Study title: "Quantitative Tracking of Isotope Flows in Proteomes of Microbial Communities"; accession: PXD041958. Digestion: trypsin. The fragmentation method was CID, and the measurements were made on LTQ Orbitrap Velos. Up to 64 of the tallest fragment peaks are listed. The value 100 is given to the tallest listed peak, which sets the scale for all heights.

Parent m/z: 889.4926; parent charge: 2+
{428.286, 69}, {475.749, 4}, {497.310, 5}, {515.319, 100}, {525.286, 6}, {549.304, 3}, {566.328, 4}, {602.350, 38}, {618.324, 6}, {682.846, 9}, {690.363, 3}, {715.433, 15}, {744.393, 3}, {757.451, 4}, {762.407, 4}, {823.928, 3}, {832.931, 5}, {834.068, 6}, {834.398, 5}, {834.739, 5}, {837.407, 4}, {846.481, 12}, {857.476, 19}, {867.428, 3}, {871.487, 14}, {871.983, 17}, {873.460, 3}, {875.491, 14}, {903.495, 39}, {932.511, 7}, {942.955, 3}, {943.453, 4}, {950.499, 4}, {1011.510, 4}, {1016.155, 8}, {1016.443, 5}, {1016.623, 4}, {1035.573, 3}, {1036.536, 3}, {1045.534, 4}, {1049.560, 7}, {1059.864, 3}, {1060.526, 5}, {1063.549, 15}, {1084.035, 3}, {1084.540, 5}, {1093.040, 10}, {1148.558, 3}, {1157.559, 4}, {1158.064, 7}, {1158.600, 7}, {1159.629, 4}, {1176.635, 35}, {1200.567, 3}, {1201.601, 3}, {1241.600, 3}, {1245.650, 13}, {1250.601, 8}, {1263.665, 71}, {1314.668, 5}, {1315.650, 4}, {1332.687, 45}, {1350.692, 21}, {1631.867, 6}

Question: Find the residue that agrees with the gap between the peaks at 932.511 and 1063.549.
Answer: For a gap of 131.038, the match is methionine (M), with residue mass 131.040.

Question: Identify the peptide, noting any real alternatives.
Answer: ATLYAQ(deam)LLGMLSSPLAK, 0.95

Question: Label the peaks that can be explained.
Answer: 515.32 [y5]; 1263.67 [b12]; 428.29 [y4]; 1332.69 [b13-H2O]; 903.50 [y9]; 602.35 [y6]; 1176.64 [b11]; 1350.69 [b13]; 857.48 [b8-H2O]; 1063.55 [b10]; 715.43 [y7]; 875.49 [b8]; 1245.65 [b12-H2O]; 846.48 [y8]; 932.51 [b9]; 1631.87 [b16]; 497.31 [y5-H2O]; 762.41 [b7]; 1045.53 [b10-H2O]; 744.39 [b7-H2O]

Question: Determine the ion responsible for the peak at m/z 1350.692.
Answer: Peak at m/z 1350.692, assigned b13: the first 13 residues (ATLYAQLLGMLSS), charge 1+.

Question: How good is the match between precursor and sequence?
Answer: Error in ppm: +0.6 (calculated m/z 889.4921).

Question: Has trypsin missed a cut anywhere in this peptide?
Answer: Count: 0.

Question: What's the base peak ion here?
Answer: What appears at m/z 515.319 is y5, namely the last 5 residues (SPLAK), charge 1+.